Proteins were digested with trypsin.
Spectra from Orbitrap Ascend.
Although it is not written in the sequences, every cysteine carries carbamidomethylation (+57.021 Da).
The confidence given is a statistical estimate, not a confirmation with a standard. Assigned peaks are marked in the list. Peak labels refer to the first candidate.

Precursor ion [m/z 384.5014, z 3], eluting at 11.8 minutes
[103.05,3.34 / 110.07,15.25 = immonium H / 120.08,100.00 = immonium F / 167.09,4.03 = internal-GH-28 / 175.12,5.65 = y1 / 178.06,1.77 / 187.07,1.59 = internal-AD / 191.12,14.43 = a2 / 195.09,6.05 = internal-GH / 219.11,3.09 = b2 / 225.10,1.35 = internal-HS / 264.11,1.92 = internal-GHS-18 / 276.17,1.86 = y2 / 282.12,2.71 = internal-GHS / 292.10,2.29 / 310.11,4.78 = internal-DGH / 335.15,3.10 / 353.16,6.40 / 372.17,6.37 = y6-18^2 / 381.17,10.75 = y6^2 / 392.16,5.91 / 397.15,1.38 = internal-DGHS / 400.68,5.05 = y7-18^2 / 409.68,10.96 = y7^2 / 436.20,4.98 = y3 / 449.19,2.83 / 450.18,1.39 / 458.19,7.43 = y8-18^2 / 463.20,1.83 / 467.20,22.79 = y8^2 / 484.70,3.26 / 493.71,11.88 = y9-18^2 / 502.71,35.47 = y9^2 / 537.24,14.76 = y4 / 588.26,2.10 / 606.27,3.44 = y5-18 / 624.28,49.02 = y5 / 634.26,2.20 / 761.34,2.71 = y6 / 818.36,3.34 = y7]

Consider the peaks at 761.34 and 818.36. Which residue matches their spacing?
Here the gap is 57.02, a match for glycine (G) with its residue mass of 57.02.

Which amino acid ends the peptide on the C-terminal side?
Arginine (R)

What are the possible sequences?
FADGHSTCTR
Confidence: almost certain

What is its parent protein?
Mitotic chromosome and X-chromosome-associated protein mix-1 (mix-1, Q09591), residues 1176 to 1185.

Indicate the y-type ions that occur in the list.
y1, y2, y3, y4, y5, y6, y7, y8 and y9.

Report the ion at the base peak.
What appears at m/z 120.08 is immonium F, namely the immonium ion of phenylalanine.

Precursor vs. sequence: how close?
Taking 384.5015 as the calculated m/z, the error equals -0.2 ppm.